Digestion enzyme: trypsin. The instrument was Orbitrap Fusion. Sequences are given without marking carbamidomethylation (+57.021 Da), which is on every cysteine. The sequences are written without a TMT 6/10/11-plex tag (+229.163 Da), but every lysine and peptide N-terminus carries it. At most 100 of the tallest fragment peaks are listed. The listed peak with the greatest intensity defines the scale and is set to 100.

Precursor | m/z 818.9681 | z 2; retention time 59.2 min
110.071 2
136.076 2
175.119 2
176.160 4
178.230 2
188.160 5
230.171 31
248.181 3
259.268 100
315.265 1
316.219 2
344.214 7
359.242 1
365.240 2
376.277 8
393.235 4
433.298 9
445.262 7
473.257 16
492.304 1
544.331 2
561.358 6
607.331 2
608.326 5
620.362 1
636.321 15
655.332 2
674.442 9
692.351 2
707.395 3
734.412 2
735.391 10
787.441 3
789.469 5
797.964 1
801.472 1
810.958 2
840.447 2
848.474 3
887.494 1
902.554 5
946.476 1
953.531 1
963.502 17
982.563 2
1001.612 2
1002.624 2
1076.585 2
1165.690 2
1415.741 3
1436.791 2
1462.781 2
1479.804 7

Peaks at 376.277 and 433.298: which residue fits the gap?
Between the peaks lies a gap of 57.021, matching glycine (G), for which the residue mass is 57.021.

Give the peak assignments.
136.076,imm(Y)
230.171,intact tag
316.219,a1
344.214,b1
376.277,y1
433.298,y2
445.262,a2
473.257,b2
544.331,y3-NH3
561.358,y3
608.326,a3
636.321,b3
674.442,y4
707.395,a4
735.391,b4
789.469,y5
848.474,b5
902.554,y6
946.476,b6-NH3
963.502,b6
1076.585,b7

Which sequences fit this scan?
#1 NEYVLDIQGK	very strong

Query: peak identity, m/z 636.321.
The peak at m/z 636.321 is b3: the first 3 residues (NEY), charge 1+.